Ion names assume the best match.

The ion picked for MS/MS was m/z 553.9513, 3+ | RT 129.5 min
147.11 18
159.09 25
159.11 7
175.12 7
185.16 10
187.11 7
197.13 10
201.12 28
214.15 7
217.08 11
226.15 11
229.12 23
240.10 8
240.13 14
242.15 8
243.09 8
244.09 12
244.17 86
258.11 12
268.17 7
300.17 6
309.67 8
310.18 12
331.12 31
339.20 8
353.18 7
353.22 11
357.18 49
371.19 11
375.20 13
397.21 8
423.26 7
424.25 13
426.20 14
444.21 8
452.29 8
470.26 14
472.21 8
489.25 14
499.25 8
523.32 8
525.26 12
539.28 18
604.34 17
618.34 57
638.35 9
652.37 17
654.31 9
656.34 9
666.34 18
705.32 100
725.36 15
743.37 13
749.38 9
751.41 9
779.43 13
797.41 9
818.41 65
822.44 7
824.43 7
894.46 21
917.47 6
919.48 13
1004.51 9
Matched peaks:
- y1, 147.11
- immonium W, 159.09
- int(SV-CO), 159.11
- int(SV), 187.11
- a2, 201.12
- int(QL-CO), 214.15
- int(SE), 217.08
- y2-H2O, 226.15
- b2, 229.12
- int(EQ-H2O), 240.10
- int(QL), 242.15
- int(EN), 244.09
- y2, 244.17
- int(EQ), 258.11
- int(LW), 300.17
- int(SEN), 331.12
- int(EQL-H2O), 353.18
- b3, 357.18
- int(EQL), 371.19
- y3, 375.20
- int(LSEN), 444.21
- b4, 470.26
- y4, 489.25
- b5, 656.34
- y6, 705.32
- b6-H2O, 725.36
- b6, 743.37
- y7, 818.41
- b7-H2O, 824.43
- y8, 917.47
- y9, 1004.51
Likeliest peptide: VEQLWSVLSENMPK
ID confidence: confident
Elemental formula: C74H118N18O23S
Mass error: -1.0 ppm
Explained intensity: 61%
Protein: Flagellar assembly protein FliH (B9G79_02460, A0A1Z3N4W5)
Residues: 241-254
Protein's organism: Bdellovibrio bacteriovorus
Neutral mass: 1658.832 Da
Order not fixed by the main ion series: V1-E2, S9-E10
Likely interfering peptide: VPAALAELDLDQLYK/3 at m/z 553.64, with b2 197.13, b3 268.17, y2 310.18, b4 339.20, y3 423.26, b5 452.29, b6 523.32, b7 652.37, y5 666.34, y6 779.43

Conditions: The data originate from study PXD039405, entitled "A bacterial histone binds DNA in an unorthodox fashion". Sample conditions: organism: Bdellovibrio bacteriovorus; material: cells; extract: whole cell extract; method: Q Exactive, HCD, 120 min gradient. Proteins were digested with trypsin. Fragmentation: HCD.